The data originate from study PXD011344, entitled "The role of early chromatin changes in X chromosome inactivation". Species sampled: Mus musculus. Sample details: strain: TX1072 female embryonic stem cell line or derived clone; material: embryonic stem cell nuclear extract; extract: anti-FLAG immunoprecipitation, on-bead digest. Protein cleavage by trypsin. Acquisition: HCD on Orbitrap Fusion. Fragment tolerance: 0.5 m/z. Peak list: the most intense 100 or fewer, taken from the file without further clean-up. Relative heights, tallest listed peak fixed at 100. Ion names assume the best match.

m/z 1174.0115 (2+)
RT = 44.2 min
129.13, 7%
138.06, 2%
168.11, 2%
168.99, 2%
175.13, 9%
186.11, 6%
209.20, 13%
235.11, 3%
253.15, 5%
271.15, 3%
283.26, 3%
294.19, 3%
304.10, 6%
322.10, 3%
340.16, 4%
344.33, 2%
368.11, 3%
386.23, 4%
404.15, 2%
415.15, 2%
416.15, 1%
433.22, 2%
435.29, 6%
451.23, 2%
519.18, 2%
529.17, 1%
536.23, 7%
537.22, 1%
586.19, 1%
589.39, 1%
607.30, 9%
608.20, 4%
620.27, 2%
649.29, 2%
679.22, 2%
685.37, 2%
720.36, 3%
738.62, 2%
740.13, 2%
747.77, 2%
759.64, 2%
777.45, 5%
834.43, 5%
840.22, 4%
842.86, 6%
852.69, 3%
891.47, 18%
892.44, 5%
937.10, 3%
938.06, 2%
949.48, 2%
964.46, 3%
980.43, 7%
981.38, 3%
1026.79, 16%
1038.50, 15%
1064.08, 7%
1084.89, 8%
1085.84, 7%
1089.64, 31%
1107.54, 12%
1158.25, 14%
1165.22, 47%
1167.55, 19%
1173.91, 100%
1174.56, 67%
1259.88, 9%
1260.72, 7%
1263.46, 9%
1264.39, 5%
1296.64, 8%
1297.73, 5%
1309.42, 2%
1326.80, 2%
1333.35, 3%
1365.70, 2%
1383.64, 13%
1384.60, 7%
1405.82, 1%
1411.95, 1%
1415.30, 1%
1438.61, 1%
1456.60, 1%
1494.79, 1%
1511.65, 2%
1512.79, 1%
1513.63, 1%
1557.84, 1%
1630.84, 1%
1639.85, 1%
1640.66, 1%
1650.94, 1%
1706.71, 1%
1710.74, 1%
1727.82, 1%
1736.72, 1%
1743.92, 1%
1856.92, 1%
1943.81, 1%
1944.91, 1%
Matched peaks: 168.11 b(2)-H2O, 168.99 b(2)-NH3, 175.13 y(1), 186.11 b(2), 304.10 y(2), 386.23 b(3)-H2O, 404.15 b(3), 435.29 y(3), 519.18 y(4)-NH3, 536.23 y(4), 537.22 y(4) 13C, 589.39 y(5)-H2O, 607.30 y(5), 608.20 y(5) 13C, 620.27 b(5), 679.22 a(6), 720.36 y(6), 777.45 y(7), 834.43 y(8), 891.47 y(9), 892.44 y(9) 13C, 964.46 b(8), 1038.50 y(10), 1165.22 precursor-H2O++, 1167.55 y(11), 1296.64 y(12), 1297.73 y(12) 13C, 1309.42 b(11), 1365.70 y(13)-H2O, 1383.64 y(13), 1384.60 y(13) 13C, 1438.61 b(12)-H2O, 1456.60 b(12), 1511.65 y(14), 1512.79 y(14) 13C, 1513.63 b(13), 1710.74 y(16)-NH3, 1727.82 y(16), 1943.81 y(18), 1944.91 y(18) 13C
Top hit: KGW[Dioxidation]SESEQSEEFGGGIATMER
Certainty: good
PTMs: dioxidation on W3
Formula: C97H147N27O39S
Explained intensity: 36%
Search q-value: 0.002
Organism: Mus musculus
Precursor neutral mass: 2346.008 Da
Stretches of unproven order: K1-G2, S4-E5, S6-E7